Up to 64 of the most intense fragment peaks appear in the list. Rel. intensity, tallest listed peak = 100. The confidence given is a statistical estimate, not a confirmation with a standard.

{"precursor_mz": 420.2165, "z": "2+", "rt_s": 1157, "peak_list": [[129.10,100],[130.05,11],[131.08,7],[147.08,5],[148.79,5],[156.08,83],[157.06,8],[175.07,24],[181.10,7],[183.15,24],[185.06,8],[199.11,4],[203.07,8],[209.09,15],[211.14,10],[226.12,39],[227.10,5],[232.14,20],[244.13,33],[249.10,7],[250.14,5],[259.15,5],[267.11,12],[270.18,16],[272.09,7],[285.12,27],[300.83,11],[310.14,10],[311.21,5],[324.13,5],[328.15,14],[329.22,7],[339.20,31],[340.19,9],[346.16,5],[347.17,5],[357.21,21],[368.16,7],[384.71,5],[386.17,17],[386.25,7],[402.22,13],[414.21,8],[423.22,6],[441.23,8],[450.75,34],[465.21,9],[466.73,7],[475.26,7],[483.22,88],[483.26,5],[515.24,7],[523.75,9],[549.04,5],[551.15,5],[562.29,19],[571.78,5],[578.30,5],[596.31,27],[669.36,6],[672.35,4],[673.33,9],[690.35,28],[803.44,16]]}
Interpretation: DKLPTEH (very strong, 99%)
PTMs: none | Formula: C36H58N10O13 | Cleavages seen: 5 of 6 | Neutral mass: 838.418 Da
Peak annotations: 156.08 y1; 181.10 PT-H2O internal; 183.15 LP-CO internal; 199.11 PT internal; 211.14 LP internal; 226.12 b2-H2O; 227.10 b2-NH3; 244.13 b2; 267.11 y2-H2O; 285.12 y2; 310.14 PTE-H2O internal; 328.15 PTE internal; 329.22 a3; 339.20 b3-H2O; 340.19 b3-NH3; 357.21 b3; 368.16 y3-H2O; 386.17 y3; 441.23 LPTE internal; 465.21 y4-H2O; 483.22 y4; 578.30 y5-H2O; 596.31 y5

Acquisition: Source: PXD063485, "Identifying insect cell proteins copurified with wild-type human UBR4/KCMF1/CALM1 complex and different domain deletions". The sample was obtained from Trichoplusia ni. Recorded for this sample: strain: High Five cells; material: purified recombinant human UBR4/KCMF1/CALM1 complex with copurified insect proteins; extract: HisTrap affinity and size-exclusion purification. Protease: Asp-N. Tandem mass spectra were obtained on Orbitrap Exploris 480 by means of HCD fragmentation.